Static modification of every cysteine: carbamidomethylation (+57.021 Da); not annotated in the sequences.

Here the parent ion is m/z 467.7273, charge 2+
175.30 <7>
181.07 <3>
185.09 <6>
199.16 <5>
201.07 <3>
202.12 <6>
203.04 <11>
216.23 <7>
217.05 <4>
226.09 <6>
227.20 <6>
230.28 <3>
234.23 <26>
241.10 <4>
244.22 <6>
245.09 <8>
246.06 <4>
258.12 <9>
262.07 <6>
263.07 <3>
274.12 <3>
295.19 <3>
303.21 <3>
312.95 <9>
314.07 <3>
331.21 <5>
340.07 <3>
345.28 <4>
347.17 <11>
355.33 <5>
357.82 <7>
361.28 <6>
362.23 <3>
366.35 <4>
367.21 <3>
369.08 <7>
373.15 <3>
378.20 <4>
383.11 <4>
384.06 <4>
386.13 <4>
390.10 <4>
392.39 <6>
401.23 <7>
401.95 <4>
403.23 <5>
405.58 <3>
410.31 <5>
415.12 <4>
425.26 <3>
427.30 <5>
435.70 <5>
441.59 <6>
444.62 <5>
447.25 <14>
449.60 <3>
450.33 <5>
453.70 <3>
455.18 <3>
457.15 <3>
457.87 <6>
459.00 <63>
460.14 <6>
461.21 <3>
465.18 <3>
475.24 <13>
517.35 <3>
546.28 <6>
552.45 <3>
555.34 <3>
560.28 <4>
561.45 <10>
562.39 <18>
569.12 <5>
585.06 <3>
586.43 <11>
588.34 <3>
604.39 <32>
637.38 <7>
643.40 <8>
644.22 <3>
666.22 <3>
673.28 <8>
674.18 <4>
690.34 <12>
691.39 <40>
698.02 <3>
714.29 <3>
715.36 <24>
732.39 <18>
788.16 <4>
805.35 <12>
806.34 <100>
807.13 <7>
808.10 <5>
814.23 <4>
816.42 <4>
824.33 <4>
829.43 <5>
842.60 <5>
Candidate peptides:
1) DSQEQLSK (0.99)
Theoretical neutral mass: 933.4403 Da; Error: -0.3 ppm; Explained intensity: 26%; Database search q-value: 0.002; Species: Mus musculus; Observed mass: 933.440 Da; Order not fixed by the main ion series: D1-S2, S7-K8
Annotated peaks: 185.09 b(2)-H2O, 203.04 b(2), 234.23 y(2), 331.21 b(3), 347.17 y(3), 459.00 prec-H2O++, 475.24 y(4), 604.39 y(5), 715.36 y(6)-NH3, 732.39 y(6)

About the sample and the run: The sample was obtained from Mus musculus. Sample details: material: oncogene-expressing (E1A, HRas G12V) mouse embryonic fibroblasts; genotype: Rnf144b knockdown (shRNA); medium: DMEM with 10% FBS. Digested with trypsin. Instrument and fragmentation method: Orbitrap Eclipse, HCD. Low-resolution MS/MS; allow 0.5 m/z on fragment masses.